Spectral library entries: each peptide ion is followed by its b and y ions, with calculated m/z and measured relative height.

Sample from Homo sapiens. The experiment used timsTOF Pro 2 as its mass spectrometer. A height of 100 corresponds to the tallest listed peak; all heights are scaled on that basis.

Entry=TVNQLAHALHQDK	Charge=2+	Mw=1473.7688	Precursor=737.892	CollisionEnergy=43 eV
#mass/charge	Abundance	Ion
262.140	22	y(2)
315.166	100	b(3)
443.225	22	b(4)
527.257	65	y(4)
640.341	48	y(5)
711.378	28	y(6)
764.405	29	b(7)
835.442	37	b(8)
848.437	37	y(7)
919.474	45	y(8)
948.526	58	b(9)
1032.558	23	y(9)
1085.585	27	b(10)
1160.617	41	y(10)
1274.660	29	y(11)

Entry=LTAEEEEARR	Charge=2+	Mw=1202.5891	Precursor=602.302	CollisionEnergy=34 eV
#mass/charge	Abundance	Ion
402.257	70	y(3)
415.219	75	b(4)
531.300	25	y(4)
660.342	99	y(5)
673.304	99	b(6)
918.428	100	y(7)
989.465	74	y(8)
1029.485	49	b(9)

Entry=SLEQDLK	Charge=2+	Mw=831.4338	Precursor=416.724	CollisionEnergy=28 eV
#mass/charge	Abundance	Ion
201.123	22	b(2)
260.197	35	y(2)
330.166	31	b(3)
375.224	17	y(3)
458.225	3	b(4)
503.282	25	y(4)
573.251	18	b(5)
632.325	100	y(5)
745.409	18	y(6)

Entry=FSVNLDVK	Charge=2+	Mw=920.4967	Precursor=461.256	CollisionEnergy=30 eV
#mass/charge	Abundance	Ion
235.108	43	b(2)
246.181	66	y(2)
361.208	50	y(3)
474.292	96	y(4)
588.335	52	y(5)
676.330	56	b(6)
687.404	100	y(6)
774.436	86	y(7)
775.398	47	b(7)

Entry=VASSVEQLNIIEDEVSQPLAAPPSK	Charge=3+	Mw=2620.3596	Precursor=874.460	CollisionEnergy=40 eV
#mass/charge	Abundance	Ion
390.734	81	y(8)^2+
428.250	100	y(4)
499.287	74	y(5)
570.325	79	y(6)
701.346	82	b(7)
780.461	79	y(8)
928.473	13	b(9)
995.552	99	y(10)
1041.557	76	b(10)
1094.620	26	y(11)
1154.642	72	b(11)
1283.684	88	b(12)
1398.711	56	b(13)
1527.754	54	b(14)

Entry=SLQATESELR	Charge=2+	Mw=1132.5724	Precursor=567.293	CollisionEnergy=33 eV
#mass/charge	Abundance	Ion
288.203	55	y(2)
329.182	45	b(3)
400.219	42	b(4)
501.267	54	b(5)
504.278	86	y(4)
633.320	32	y(5)
734.368	78	y(6)
805.405	100	y(7)
846.384	24	b(8)
933.464	97	y(8)

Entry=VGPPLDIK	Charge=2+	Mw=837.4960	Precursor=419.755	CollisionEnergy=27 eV
#mass/charge	Abundance	Ion
260.197	33	y(2)
488.308	22	y(4)
579.314	21	b(6)
585.361	100	y(5)
682.413	43	y(6)
739.435	48	y(7)

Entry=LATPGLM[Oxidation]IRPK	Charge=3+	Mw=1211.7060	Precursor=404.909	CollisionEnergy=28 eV
#mass/charge	Abundance	Ion
464.276	100	y(8)^2+
513.351	40	y(4)
660.386	45	y(5)
773.470	44	y(6)
813.454	56	b(8)
830.492	56	y(7)
927.544	32	y(8)

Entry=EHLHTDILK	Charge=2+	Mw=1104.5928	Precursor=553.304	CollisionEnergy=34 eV
#mass/charge	Abundance	Ion
267.109	64	b(2)
380.193	67	b(3)
726.414	53	y(6)
733.326	35	b(6)
839.499	100	y(7)
846.410	60	b(7)
959.495	47	b(8)